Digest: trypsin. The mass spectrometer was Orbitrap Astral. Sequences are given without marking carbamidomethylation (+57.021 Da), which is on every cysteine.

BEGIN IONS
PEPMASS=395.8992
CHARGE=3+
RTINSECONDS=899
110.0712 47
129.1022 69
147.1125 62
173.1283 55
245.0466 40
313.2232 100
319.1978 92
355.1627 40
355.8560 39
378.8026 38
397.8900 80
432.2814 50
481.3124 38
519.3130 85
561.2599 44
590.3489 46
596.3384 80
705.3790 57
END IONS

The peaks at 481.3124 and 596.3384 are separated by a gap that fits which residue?
Taking the difference yields 115.0260, in agreement with aspartate (D), residue mass 115.0269.

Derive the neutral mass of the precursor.
The neutral mass is 1184.676 Da, from (m/z − 1.00728) × 3.

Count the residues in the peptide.
The peptide has 12 residues.

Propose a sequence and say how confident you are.
KALPADASITAK
Estimated probability: 0.99

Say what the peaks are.
m/z 147.1125: y1
m/z 319.1978: y3
m/z 432.2814: y4
m/z 519.3130: y5
m/z 590.3489: y6
m/z 705.3790: y7
m/z 313.2232: b3
m/z 481.3124: b5
m/z 596.3384: b6
m/z 129.1022: y1-H2O
m/z 355.1627: internal PADA

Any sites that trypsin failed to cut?
1, C-terminal to K1.

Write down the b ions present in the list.
b3, b5 and b6.